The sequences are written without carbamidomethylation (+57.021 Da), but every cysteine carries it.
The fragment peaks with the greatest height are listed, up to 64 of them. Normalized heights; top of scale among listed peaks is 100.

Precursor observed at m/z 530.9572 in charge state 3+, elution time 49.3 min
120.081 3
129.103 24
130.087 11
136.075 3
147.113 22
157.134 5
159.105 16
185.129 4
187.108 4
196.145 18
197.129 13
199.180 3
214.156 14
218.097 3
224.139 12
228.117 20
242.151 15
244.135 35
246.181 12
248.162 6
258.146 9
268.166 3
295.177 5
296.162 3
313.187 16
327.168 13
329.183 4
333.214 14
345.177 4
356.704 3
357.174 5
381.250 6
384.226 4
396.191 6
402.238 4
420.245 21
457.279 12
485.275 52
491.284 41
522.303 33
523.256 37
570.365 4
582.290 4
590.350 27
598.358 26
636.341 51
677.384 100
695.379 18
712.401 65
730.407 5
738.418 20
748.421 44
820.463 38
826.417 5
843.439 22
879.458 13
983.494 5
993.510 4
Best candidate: KDGAIINMASVASSVK 0.99
PTMs: none | Elemental formula: C67H119N19O23S | Calculated mass: 1589.8447 Da | Mass error: +3.2 ppm | Intensity explained: 60% | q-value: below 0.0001 | Protein match: Oxidoreductase, short chain dehydrogenase/reductase family (BruAb1_0238, Q57FD9) | Residues: 125-140 | Taxon: Brucella abortus | Neutral mass: 1589.850 Da
Peaks accounted for:
  129.103 y1-H2O
  130.087 y1-NH3
  147.113 y1
  157.134 int. AI-CO
  185.129 int. AI
  187.108 int. SV
  246.181 y2
  258.146 int. ASV
  329.183 int. ASVA
  333.214 y3
  345.177 int. SVAS
  356.704 b7^2+
  357.174 int. DGAI
  402.238 y4-H2O
  420.245 y4
  457.279 a5
  485.275 b5
  491.284 y5
  570.365 a6
  590.350 y6
  598.358 b6
  677.384 y7
  695.379 b7-NH3
  712.401 b7
  730.407 y8-H2O
  748.421 y8
  826.417 b8-NH3
  843.439 b8
  879.458 y9
  983.494 b10-H2O
  993.510 y10
Apparently also in the isolation window: QLAIIGSMTK, charge 2, m/z 531.31; its peaks: b2 242.151, y2 248.162, b3 313.187, y5 523.256, y6 636.341, y8 820.463

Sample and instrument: Taxon: Brucella abortus. Conditions of this sample: strain: 104-M; material: cells. Digestion: trypsin. Mass spectrometer used: Q Exactive.